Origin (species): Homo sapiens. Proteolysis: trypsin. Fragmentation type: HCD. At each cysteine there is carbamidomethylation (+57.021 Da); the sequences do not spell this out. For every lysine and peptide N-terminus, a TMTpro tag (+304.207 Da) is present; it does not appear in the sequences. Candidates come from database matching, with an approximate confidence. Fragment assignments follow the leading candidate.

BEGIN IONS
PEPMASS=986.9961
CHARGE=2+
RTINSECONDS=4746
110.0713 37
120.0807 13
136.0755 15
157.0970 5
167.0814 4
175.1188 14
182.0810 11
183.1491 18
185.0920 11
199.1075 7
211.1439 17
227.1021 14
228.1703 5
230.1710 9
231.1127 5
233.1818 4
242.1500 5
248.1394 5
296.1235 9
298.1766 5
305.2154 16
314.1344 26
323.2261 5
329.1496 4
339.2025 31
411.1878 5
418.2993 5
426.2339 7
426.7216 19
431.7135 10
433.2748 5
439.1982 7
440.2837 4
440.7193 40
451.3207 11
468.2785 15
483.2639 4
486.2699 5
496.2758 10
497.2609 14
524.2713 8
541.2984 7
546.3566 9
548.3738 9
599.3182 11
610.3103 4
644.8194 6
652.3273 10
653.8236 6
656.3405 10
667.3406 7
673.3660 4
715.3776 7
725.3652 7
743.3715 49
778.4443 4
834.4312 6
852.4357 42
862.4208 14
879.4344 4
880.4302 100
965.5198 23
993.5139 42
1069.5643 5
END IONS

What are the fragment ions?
{"imm H": 110.0713, "imm F": 120.0807, "imm Y": 136.0755, "internal SP-CO": 157.0970, "internal SP-H2O": 167.0814, "y1+": 182.0810, "internal IP-CO": 183.1491, "internal SP": 185.0920, "internal PE-CO": 199.1075, "internal IP": 211.1439, "internal PE": 227.1021, "internal LQ": 242.1500, "internal PES-H2O": 296.1235, "internal SPL": 298.1766, "intact tag": 305.2154, "internal PES": 314.1344, "y2+": 329.1496, "internal PLQ": 339.2025, "internal PESP": 411.1878, "internal SPLQ": 426.2339, "y3-H2O+": 439.1982, "a1+": 440.2837, "b1+": 468.2785, "internal PLQF": 486.2699, "internal PESPL": 524.2713, "b2+": 599.3182, "b8++": 610.3103, "b9-H2O++": 644.8194, "internal PESPLQ": 652.3273, "b9++": 653.8236, "b3+": 656.3405, "y5+": 667.3406, "a4+": 715.3776, "b4-H2O+": 725.3652, "b4+": 743.3715, "a5+": 852.4357, "b5-H2O+": 862.4208, "b5+": 880.4302, "a6+": 965.5198, "b6+": 993.5139}

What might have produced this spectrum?
YMGSHIPESPLQFY (secure, 99%)

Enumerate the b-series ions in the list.
b1, b2, b3, b4, b5, b6, b8 and b9.

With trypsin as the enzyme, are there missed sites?
There are none.